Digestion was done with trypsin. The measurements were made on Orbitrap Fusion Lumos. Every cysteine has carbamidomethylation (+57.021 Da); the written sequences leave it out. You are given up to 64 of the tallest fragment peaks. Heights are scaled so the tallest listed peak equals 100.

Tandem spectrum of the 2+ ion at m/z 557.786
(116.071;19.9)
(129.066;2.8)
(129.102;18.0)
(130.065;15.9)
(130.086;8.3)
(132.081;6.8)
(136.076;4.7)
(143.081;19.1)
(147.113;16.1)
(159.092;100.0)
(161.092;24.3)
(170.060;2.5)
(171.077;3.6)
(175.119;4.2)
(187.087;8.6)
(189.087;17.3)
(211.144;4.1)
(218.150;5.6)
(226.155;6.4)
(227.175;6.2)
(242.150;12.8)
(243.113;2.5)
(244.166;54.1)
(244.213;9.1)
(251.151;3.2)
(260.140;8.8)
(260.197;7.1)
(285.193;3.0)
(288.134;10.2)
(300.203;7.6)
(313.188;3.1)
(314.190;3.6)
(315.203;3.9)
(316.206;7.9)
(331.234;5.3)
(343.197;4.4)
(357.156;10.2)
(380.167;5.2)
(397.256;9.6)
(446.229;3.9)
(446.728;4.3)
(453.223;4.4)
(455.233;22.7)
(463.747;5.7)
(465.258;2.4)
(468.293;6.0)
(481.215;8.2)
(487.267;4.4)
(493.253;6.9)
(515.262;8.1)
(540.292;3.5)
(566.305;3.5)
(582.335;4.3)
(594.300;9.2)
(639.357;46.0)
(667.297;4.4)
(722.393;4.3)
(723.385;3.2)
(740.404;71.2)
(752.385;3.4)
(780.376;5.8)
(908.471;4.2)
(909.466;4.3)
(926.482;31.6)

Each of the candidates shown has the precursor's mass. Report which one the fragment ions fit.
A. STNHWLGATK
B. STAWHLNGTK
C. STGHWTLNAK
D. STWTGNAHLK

D
Matched b and y ions per candidate: 4 for A, 4 for B, 5 for C and 10 for D.

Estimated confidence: 99%
Fragment matches: 129.102: y(1)-H2O, 130.086: y(1)-NH3, 147.113: y(1), 159.092: W immonium, 161.092: a(2), 171.077: b(2)-H2O, 189.087: b(2), 251.151: internal-HL, 260.140: internal-TW-CO, 260.197: y(2), 288.134: internal-TW, 357.156: b(3)-H2O, 380.167: internal-GNAH, 397.256: y(3), 455.233: y(8)-NH3^2+, 463.747: y(8)^2+, 468.293: y(4), 582.335: y(5), 639.357: y(6), 722.393: y(7)-H2O, 723.385: y(7)-NH3, 740.404: y(7), 908.471: y(8)-H2O, 909.466: y(8)-NH3, 926.482: y(8)